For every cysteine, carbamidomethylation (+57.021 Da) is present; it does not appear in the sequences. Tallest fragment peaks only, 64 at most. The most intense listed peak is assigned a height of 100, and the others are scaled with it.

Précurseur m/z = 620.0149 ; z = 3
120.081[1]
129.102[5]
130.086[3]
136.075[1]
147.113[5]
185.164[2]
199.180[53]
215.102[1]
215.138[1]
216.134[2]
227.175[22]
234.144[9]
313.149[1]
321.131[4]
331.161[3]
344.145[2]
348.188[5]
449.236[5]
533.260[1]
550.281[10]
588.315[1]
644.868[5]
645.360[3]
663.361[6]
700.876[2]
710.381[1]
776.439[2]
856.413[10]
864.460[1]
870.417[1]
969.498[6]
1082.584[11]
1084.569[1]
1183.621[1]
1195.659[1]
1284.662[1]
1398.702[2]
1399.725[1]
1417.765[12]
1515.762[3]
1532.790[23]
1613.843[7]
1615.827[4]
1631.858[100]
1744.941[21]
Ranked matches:
1. IIVDELRQDIITTNSK | 0.99
Mods: none | Chemical formula: C80H140N22O28 | Monoisotopic mass: 1857.0207 Da | Precursor error: +1.1 ppm | Intensity explained: 88% | Backbone bonds with an ion: 12 of 15 | Observed mass: 1857.023 Da | Residues the ladder does not order: L6-D9
Ion assignments: 1631.858 -> y_14 | 199.180 -> a_2 | 1532.790 -> y_13 | 227.175 -> b_2 | 1744.941 -> y_15 | 1417.765 -> y_12 | 1082.584 -> b_9 | 550.281 -> y_5 | 234.144 -> y_2 | 1613.843 -> y_14-18 | 663.361 -> y_6 | 644.868 -> y_11^2 | 147.113 -> y_1 | 348.188 -> y_3 | 449.236 -> y_4 | 129.102 -> y_1-18 | 645.360 -> y_6-18 | 130.086 -> y_1-17 | 331.161 -> y_3-17 | 1515.762 -> y_13-17 | 216.134 -> y_2-18 | 344.145 -> internal VDE | 700.876 -> y_12-17^2 | 1195.659 -> b_10 | 215.102 -> internal VD | 215.138 -> internal IT | 864.460 -> y_15-17^2 | 533.260 -> y_5-17

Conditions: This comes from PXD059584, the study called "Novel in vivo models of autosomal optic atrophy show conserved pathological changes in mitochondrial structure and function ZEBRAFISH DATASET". Sample organism: Danio rerio. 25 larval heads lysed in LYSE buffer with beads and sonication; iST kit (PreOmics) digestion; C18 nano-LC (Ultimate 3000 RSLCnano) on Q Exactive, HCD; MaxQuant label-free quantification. Recorded for this sample: material: larval heads. Protease for the digest: trypsin. Recorded on Q Exactive. Peaks come from MaxQuant's processed lists, in which most multiply charged fragments are given as 1+.